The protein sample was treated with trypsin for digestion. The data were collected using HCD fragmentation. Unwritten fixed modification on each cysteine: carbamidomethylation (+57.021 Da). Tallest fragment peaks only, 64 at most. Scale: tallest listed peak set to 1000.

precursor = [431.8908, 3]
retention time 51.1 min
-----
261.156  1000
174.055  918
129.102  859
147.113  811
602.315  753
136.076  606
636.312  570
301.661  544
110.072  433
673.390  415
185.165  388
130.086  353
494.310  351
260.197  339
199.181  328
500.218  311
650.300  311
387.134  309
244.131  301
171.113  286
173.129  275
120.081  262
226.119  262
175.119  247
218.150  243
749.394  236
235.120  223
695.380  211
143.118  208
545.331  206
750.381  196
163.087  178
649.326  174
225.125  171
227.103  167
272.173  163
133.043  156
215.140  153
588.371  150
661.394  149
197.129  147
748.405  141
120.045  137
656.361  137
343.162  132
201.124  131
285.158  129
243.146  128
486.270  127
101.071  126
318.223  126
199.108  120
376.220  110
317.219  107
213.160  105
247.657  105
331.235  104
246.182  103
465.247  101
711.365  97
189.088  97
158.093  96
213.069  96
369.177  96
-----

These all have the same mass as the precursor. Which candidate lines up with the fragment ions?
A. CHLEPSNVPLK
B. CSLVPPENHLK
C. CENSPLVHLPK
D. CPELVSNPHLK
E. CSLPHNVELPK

Candidate D.

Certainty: secure
Labelled peaks: 110.072 imm. H, 129.102 y1-H2O, 130.086 y1-NH3, 133.043 a1, 147.113 y1, 247.657 y4^2, 260.197 y2, 387.134 b3, 494.310 y4, 500.218 b4, 695.380 y6